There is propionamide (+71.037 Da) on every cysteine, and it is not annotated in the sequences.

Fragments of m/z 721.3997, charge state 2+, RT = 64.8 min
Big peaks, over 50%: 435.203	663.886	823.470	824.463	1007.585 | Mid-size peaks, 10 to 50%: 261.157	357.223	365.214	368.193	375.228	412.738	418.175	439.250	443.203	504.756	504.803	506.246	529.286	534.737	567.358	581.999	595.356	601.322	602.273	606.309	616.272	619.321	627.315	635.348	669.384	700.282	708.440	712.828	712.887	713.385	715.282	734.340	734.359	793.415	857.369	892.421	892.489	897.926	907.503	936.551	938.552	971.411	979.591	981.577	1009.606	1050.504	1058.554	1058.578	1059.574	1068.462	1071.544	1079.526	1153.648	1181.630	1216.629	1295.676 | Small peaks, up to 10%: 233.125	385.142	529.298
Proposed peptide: DRLPLLDIACNK
Certainty: 0.99
Competing matches: none in contention
Modifications: only the fixed ones
Error: +6.2 ppm
Backbone bonds with an ion: 9 of 11
Protein's organism: Homo sapiens
Order taken from the database: R2-L3, P4-L5
Interpreted peaks:
261.157: y2
357.223: a3
368.193: b3-NH3
418.175: y3-NH3
435.203: y3
506.246: y4
529.286: y9(2+)
567.358: a5
595.356: b5
619.321: y5
663.886: y11(2+)
708.440: b6
712.887: p-NH3(2+)
713.385: p-NH3(2+) iso1
734.359: y6
823.470: b7
936.551: b8
979.591: a9
1007.585: b9
1153.648: y10-NH3
1181.630: b10
1295.676: b11

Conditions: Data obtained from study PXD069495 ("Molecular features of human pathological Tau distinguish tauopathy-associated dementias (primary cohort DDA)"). Material from Homo sapiens was analysed. Experimental condition: material: cerebral cortex; clinical group: chronic traumatic encephalopathy; extract: sarkosyl-insoluble fraction. Proteins were digested with trypsin. Recorded on timsTOF Pro.